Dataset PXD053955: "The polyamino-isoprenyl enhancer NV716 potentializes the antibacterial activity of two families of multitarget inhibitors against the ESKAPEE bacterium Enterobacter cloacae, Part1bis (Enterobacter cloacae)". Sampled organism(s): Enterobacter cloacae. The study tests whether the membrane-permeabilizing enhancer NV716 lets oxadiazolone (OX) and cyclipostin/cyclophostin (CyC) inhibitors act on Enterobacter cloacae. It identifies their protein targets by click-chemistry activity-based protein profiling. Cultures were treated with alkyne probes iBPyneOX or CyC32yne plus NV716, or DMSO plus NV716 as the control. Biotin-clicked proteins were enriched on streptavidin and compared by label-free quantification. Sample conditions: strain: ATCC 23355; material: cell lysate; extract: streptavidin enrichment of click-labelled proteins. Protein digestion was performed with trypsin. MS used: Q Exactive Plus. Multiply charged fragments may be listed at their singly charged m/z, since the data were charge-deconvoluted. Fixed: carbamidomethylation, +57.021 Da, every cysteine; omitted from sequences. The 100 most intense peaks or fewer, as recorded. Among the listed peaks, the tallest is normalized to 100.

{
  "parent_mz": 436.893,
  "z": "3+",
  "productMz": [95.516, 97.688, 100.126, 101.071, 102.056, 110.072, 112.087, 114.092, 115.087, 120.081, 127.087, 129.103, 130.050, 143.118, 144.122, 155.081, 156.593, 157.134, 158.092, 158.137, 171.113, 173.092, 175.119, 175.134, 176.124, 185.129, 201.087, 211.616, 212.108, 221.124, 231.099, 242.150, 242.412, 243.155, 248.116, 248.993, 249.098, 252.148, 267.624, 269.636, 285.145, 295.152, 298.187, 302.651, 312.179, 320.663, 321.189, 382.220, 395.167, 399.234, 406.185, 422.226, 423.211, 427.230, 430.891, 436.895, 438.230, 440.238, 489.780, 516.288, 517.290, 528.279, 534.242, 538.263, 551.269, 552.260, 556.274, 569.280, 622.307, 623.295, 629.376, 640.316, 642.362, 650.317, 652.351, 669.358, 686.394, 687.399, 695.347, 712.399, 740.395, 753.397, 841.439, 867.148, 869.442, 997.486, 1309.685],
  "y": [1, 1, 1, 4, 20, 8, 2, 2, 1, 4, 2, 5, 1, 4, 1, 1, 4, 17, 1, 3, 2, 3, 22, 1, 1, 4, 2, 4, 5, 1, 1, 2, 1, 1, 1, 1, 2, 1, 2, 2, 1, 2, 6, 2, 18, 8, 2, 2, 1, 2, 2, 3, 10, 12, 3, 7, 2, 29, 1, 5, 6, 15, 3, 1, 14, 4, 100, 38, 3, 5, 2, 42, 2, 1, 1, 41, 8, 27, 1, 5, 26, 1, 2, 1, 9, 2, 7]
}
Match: (+27.99)-LREEIAEQHR (0.90)
PTMs: formylation on the N-terminus; Calculated mass: 1307.6582 Da; Intensity explained: 81%; Bond coverage: 8 of 9; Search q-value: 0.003; Neutral mass: 1307.657 Da; Order not shown by the fragments: L1-R2
What each peak is:
ion	m/z
y1	175.12
y2	312.18
y2^2	156.59
y3	440.24
y4	569.28
y4^2	285.15
y5	640.32
y5^2	320.66
y6	753.40
b2	298.19
b3	427.23
b4	556.27
b5	669.36
b6	740.40
b7	869.44
y1-NH3	158.09
y2-NH3	295.15
y3-H2O	422.23
y3-NH3	423.21
y3-NH3^2	212.11
y4-H2O	551.27
y5-H2O	622.31
y5-NH3	623.30
b4-H2O	538.26
b4-H2O^2	269.64
a1	114.09
a3	399.23
a4	528.28
a6	712.40
a7	841.44
precursor-H2O^3	430.89
precursor^3	436.90
int IA-CO	157.13
int AE-CO	173.09
int IA	185.13
int AE	201.09
int EQH	395.17
imm(Q)	101.07
imm(E)	102.06
imm(H)	110.07
imm(R-NH3)	112.09
int IA-CO M+1	158.14
y1 M+1	176.12